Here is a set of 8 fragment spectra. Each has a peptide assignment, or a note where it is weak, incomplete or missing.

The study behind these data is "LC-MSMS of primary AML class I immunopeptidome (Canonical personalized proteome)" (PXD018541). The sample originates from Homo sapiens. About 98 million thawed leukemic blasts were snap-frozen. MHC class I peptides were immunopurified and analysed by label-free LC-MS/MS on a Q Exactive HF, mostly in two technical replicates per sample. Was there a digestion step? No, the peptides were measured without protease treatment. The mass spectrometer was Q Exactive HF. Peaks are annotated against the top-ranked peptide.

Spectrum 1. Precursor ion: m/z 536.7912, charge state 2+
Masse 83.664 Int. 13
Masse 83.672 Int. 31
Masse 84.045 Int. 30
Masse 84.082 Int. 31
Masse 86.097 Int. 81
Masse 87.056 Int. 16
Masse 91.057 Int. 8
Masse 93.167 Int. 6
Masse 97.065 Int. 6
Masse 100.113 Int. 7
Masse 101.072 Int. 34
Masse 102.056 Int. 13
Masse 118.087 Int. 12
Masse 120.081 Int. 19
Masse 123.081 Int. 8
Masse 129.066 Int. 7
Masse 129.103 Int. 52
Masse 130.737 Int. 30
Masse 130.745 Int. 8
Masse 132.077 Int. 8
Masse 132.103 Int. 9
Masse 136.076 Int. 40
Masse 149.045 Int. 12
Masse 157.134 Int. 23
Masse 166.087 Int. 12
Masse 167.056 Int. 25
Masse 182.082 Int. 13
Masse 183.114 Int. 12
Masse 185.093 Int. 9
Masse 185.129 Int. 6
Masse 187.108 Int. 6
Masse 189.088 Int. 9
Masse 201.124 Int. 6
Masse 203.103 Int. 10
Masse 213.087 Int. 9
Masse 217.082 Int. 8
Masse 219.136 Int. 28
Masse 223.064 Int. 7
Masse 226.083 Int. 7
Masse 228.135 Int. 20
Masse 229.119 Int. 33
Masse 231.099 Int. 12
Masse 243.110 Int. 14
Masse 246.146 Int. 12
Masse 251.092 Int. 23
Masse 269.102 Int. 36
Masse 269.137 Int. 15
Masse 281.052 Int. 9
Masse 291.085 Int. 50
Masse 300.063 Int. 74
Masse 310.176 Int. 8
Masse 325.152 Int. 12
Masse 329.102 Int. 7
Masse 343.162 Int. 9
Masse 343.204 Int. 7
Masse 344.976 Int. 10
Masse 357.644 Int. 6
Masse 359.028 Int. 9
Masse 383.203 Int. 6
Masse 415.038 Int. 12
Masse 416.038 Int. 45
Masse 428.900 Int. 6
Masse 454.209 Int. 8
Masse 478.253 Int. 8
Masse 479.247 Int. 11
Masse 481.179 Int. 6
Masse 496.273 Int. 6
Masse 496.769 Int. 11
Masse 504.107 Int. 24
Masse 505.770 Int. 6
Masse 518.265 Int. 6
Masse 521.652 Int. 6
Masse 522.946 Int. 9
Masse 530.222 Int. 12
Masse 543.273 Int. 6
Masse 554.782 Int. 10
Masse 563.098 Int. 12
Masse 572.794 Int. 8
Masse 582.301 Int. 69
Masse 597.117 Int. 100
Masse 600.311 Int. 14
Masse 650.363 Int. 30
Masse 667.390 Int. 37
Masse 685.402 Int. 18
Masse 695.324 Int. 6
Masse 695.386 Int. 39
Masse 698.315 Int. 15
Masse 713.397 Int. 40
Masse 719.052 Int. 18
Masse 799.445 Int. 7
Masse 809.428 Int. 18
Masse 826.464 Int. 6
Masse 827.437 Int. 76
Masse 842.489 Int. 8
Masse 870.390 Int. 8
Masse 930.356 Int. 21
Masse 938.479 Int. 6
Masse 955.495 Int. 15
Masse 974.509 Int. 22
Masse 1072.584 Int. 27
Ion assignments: 118.09 y1; 246.15 y2; 842.49 y7; 231.10 b2; 600.31 b5; 713.40 b6; 827.44 b7; 955.50 b8; 478.25 b8++; 228.14 y2-H2O; 229.12 y2-NH3; 343.16 y3-NH3; 213.09 b2-H2O; 582.30 b5-H2O; 695.39 b6-H2O; 809.43 b7-H2O; 938.48 b8-NH3; 102.06 a1; 203.10 a2; 685.40 a6; 799.45 a7; 1072.58 precursor; 84.05 imm(E-H2O); 86.10 imm(L/I); 87.06 imm(N); 101.07 imm(Q)
Match: ETVRNINQV (prob. 90%)
PTMs: none
Matched intensity: 34%
Protein match: Trafficking kinesin-binding protein 1 (TRAK1, Q9UPV9)
Order not shown by the fragments: E1-T2, V3-N5

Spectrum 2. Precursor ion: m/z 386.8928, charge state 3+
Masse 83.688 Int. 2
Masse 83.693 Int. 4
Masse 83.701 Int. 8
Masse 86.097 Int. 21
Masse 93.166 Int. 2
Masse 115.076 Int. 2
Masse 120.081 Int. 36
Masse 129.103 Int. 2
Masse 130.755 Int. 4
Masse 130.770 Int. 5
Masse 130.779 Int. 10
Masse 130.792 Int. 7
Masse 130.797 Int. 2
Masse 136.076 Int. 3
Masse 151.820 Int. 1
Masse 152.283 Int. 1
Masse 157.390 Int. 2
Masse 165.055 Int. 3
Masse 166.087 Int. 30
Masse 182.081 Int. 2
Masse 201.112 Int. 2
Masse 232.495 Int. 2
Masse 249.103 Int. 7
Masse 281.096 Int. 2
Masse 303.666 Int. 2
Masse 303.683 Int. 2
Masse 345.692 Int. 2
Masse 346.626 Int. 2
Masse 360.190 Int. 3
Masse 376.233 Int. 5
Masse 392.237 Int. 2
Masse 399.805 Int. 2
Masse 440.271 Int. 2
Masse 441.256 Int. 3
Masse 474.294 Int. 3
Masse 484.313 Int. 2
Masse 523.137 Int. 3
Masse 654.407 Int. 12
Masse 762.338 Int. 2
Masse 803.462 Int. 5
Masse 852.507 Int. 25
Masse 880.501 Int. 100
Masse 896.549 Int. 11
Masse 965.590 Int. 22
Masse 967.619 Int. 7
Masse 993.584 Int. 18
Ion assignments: 166.09 y1; 654.41 b5; 376.23 b6++; 880.50 b7; 993.58 b8; 120.08 b2-NH3++; 852.51 a7; 965.59 a8; 86.10 imm(L/I)
Match: RVRELPELF (prob. 80%)

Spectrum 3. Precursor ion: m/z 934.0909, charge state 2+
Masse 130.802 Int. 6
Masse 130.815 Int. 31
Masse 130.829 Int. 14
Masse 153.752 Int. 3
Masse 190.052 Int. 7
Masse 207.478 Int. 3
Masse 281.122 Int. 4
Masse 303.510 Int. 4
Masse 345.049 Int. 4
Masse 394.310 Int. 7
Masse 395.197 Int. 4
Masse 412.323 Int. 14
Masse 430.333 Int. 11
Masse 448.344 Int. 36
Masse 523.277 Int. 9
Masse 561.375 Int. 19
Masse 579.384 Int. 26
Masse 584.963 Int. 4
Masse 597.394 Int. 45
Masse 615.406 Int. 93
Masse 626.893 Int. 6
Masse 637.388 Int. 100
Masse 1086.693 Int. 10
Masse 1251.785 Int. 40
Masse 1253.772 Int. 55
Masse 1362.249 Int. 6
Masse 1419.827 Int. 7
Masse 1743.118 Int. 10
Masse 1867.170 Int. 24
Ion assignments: nothing assigned
Match: no confident match

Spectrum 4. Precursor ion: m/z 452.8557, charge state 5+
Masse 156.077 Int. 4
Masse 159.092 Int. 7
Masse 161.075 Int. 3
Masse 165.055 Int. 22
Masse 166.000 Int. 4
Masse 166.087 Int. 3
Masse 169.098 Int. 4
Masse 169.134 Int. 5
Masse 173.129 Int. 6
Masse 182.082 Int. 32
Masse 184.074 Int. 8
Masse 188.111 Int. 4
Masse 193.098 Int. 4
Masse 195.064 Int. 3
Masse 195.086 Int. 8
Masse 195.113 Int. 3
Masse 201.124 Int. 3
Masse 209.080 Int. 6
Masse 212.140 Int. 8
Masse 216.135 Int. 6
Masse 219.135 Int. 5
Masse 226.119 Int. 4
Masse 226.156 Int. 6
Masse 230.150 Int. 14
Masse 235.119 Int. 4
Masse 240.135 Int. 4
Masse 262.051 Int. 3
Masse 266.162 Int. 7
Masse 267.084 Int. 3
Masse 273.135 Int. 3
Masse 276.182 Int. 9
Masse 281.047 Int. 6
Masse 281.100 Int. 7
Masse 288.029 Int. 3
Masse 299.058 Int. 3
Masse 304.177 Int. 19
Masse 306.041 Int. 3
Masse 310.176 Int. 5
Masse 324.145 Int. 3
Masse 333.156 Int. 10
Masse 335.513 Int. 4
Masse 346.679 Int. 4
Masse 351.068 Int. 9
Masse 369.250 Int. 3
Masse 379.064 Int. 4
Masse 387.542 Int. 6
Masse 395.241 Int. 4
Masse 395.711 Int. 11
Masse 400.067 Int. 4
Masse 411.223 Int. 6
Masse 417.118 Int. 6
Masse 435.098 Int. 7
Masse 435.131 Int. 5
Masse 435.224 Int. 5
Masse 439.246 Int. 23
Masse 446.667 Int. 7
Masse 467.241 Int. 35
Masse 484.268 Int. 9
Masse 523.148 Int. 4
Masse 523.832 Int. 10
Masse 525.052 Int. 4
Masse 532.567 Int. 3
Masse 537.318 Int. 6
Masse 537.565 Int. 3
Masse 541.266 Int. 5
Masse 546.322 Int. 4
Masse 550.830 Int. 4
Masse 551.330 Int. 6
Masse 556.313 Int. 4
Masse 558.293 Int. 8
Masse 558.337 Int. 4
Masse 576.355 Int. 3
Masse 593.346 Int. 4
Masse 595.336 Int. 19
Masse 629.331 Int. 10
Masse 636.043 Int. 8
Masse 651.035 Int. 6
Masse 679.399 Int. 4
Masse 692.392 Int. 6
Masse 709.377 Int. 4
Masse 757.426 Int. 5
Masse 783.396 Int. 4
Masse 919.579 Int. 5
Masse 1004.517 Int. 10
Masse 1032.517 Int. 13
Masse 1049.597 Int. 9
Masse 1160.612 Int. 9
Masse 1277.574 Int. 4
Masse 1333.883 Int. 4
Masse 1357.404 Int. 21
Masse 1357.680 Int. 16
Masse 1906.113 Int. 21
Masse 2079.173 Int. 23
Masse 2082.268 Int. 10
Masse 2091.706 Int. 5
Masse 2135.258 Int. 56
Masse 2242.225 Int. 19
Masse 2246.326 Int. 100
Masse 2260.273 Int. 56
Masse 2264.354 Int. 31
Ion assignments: 182.08 y1; 310.18 y2; 411.22 y3; 558.29 y4; 629.33 y5; 757.43 y6; 550.83 y9++; 304.18 b2; 467.24 b3; 595.34 b4; 709.38 b5; 1032.52 b7; 1160.61 b8; 387.54 b8+++; 651.04 b15+++; 2079.17 b16; 541.27 y4-NH3; 346.68 b5-NH3++; 276.18 a2; 439.25 a3; 1004.52 a7; 159.09 imm(W)
Match: RFYKNWHKSKKKAFTKY (prob. 99%)
PTMs: none
Matched intensity: 27%
Protein match: Large ribosomal subunit protein uL3 (RPL3, P39023)
Order not shown by the fragments: R1-F2, W6-H7, S9-K11

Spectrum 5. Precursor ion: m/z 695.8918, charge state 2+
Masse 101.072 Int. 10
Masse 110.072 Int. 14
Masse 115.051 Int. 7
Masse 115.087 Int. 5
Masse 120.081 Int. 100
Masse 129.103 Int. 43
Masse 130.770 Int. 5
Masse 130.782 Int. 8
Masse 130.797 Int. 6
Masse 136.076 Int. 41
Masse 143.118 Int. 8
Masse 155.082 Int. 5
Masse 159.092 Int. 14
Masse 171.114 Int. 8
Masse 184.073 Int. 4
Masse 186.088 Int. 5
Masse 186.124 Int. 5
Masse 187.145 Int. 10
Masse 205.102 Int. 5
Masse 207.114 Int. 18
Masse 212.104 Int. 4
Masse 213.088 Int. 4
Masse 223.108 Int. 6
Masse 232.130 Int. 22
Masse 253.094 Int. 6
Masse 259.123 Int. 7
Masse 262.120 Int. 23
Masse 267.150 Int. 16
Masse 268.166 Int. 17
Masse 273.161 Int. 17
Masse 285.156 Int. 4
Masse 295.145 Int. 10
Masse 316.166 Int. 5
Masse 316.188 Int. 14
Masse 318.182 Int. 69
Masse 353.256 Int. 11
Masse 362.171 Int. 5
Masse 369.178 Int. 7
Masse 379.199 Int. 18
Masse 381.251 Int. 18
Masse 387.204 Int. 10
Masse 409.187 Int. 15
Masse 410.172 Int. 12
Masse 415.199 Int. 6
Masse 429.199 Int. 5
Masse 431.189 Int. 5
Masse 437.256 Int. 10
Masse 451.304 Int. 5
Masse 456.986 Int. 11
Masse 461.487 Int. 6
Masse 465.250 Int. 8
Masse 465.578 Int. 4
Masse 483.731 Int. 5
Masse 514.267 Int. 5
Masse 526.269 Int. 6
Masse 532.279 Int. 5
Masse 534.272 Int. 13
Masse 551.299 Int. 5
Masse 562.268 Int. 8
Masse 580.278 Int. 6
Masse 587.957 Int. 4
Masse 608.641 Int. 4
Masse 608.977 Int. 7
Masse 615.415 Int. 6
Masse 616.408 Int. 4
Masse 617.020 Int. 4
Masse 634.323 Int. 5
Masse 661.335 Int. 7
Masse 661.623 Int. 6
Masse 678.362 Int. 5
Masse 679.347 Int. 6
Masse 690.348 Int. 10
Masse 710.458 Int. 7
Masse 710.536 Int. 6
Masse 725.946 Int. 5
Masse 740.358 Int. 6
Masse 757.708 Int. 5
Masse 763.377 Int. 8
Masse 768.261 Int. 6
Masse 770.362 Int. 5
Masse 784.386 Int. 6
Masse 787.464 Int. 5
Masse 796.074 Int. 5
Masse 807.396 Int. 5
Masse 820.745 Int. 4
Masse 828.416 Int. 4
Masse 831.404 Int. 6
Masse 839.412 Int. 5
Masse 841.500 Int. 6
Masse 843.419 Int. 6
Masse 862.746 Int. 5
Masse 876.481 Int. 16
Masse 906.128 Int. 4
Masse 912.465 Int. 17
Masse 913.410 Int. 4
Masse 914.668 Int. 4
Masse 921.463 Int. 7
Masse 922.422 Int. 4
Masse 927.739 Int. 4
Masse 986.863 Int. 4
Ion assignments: nothing assigned
Match: unassigned

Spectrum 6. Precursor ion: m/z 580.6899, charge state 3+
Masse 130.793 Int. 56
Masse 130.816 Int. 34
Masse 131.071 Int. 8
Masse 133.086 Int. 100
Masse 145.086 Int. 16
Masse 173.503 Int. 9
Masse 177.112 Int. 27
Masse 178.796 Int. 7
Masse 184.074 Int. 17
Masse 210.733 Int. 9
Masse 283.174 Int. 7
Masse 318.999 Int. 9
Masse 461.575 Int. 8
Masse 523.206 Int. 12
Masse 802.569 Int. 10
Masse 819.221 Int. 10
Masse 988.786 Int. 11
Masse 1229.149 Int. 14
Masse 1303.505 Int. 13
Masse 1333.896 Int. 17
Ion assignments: nothing assigned
Match: no confident match

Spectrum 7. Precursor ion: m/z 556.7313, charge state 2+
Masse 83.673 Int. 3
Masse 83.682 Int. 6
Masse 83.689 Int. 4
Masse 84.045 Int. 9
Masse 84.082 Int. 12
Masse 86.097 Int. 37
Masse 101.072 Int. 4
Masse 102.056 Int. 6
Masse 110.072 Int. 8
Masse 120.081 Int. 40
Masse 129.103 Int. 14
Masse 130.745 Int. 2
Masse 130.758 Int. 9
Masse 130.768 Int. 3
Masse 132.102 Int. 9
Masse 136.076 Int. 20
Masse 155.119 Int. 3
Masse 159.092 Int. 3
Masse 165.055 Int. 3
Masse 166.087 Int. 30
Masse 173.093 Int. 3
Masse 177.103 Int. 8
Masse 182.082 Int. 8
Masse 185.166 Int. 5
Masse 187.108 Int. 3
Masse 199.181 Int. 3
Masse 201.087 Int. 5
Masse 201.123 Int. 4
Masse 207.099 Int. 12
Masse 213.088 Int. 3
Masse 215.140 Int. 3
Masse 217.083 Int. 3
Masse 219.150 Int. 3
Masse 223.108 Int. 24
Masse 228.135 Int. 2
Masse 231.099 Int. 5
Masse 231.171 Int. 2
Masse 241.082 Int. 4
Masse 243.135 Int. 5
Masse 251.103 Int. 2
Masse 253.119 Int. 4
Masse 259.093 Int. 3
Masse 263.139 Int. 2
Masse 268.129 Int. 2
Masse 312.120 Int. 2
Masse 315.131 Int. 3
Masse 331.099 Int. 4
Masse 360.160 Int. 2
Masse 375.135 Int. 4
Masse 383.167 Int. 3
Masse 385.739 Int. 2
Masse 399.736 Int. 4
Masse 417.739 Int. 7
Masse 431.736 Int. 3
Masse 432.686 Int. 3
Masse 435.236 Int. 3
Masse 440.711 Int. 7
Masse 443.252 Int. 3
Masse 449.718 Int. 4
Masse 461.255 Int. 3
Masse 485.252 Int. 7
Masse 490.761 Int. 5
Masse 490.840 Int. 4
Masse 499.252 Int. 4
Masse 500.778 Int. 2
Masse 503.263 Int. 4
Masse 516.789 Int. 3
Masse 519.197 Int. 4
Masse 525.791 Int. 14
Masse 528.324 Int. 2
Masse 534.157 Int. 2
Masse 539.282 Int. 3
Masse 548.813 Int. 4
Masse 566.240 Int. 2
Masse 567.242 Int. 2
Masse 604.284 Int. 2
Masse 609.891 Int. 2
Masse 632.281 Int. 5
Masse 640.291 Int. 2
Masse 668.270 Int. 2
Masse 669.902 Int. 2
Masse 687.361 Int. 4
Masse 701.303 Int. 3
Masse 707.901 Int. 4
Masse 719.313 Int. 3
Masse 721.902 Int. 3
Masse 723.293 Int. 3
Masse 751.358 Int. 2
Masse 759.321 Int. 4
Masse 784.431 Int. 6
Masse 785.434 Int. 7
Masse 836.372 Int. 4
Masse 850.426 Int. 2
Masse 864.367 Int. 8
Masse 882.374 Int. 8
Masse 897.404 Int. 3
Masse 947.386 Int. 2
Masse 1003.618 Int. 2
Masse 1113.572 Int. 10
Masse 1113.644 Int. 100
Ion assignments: 166.09 y1; 223.11 y2; 259.09 b2; 759.32 b8; 947.39 b10; 668.27 y7-H2O; 836.37 y9-H2O; 241.08 b2-H2O; 312.12 b3-H2O; 102.06 a1; 231.10 a2; 84.05 imm(E-H2O); 120.08 imm(F)
Match: EEAPSTSGMGF (prob. 60%)

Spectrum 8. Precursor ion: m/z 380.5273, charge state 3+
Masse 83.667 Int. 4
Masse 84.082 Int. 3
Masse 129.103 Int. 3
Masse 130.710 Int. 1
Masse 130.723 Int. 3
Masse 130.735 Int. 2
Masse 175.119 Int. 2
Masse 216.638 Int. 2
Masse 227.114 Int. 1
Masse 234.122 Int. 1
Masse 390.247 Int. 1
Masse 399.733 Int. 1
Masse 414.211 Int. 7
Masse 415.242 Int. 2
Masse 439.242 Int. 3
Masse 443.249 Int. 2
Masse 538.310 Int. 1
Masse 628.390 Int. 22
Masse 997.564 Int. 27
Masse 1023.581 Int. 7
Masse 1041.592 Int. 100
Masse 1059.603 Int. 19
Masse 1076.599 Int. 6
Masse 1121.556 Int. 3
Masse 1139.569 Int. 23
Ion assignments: nothing assigned
Match: unknown